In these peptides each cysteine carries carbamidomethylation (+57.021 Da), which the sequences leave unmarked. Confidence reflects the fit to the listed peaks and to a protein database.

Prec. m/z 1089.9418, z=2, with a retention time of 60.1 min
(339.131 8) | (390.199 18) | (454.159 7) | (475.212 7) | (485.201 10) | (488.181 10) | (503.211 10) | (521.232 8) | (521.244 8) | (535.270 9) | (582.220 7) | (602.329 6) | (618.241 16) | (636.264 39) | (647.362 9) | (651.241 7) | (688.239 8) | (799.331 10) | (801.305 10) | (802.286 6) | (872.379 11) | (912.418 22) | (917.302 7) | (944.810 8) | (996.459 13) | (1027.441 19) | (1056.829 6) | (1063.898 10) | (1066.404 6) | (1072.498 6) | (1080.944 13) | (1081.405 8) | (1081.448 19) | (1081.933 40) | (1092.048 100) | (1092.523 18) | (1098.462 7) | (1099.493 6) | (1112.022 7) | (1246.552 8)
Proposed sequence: TGTENDSNDFADLYDMNEK
P(correct): 99%
Close rivals: none in contention
Mods: none; Chemical formula: C89H131N23O39S; Mass error: -0.2 ppm; Matched intensity: 42%; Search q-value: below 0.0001; Observed mass: 2177.869 Da; Residues the ladder does not order: T1-N5, S7-F10, N17-K19
Annotated peaks:
390.199 → y_3 +NEK
521.244 → y_4 +M
636.264 → y_5 +D
799.331 → y_6 +Y
912.418 → y_7 +L
1027.441 → y_8 +D
1098.462 → y_9 +A
503.211 → b_5
618.241 → b_6 +D
1081.405 → b_10
485.201 → b_5-18
688.239 → b_7-17
801.305 → b_8-18
802.286 → b_8-17
917.302 → b_9-17
1080.944 → prec-18(2+)
1081.448 → prec-17(2+)

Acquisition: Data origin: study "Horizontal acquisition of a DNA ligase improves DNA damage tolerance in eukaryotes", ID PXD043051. In terms of species, the sample is from Adineta vaga. The sample: material: whole animal soluble protein extract. Peptides were produced with trypsin as the protease. The measurements were made on timsTOF Pro.